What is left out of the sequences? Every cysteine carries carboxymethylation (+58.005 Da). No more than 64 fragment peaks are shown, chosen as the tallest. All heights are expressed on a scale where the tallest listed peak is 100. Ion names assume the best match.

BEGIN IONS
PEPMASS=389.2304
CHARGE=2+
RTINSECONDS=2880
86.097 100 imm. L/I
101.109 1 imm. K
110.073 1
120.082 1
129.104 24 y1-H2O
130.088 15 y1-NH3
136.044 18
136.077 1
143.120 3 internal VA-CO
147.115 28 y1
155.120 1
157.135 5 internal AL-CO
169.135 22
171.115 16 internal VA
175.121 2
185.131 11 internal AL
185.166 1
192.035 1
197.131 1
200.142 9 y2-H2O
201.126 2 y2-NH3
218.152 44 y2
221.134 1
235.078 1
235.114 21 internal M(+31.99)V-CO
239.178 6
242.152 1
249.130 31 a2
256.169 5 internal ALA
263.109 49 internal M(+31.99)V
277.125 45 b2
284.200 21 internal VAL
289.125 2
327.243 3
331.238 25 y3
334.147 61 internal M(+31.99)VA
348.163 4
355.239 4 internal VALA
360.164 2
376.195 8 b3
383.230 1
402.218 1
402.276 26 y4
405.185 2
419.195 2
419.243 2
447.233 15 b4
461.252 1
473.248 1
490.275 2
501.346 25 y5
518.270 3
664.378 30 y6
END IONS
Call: LM(+31.99)VALAK
Estimated confidence: 90%
PTMs: dioxidation on M2; Elemental formula: C34H64N8O10S; Theoretical neutral mass: 776.4466 Da; Measured neutral mass: 776.446 Da

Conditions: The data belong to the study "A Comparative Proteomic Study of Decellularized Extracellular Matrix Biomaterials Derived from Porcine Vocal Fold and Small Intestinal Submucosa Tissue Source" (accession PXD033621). The material is from Sus scrofa. The digest was prepared with trypsin. These spectra were measured on Orbitrap Fusion.